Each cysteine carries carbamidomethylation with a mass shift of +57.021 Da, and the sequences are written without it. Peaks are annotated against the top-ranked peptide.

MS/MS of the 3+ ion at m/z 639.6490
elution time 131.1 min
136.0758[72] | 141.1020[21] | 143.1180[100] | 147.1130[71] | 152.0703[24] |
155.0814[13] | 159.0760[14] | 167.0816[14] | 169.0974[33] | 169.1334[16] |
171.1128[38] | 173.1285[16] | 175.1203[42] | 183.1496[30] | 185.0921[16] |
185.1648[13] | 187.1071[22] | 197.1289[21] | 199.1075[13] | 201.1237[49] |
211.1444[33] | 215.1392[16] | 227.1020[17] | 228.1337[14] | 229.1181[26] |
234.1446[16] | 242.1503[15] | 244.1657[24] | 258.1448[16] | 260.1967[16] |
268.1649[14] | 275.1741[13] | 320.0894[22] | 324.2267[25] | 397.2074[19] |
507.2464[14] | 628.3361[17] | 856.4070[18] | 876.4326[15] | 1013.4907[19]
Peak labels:
mz,ion
143.1180,a2
147.1130,y1
171.1128,b2
228.1337,b3
258.1448,y2-H2O
320.0894,int(GDM(ox))
507.2464,y8(2+)
876.4326,y7
1013.4907,y8
What it could be: {"AVGDM(ox)LTSIHELTEQEK": 0.90}
Modified residues: oxidation on M5; Chemical formula: C80H133N21O31S; Monoisotopic mass: 1915.9197 Da; Mass error: +2.8 ppm; Bonds covered: 5 of 16; Protein match: Conserved oligomeric Golgi complex subunit 6 (cogc-6, Q21270); Position in protein: 283-299; Observed mass: 1915.925 Da; Order taken from the database: A1-V2, D4-I9, E11-E16

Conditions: Species listed for the study: Caenorhabditis elegans and Homo sapiens. Protease used: trypsin. Fragmentation: HCD; instrument: Q Exactive HF.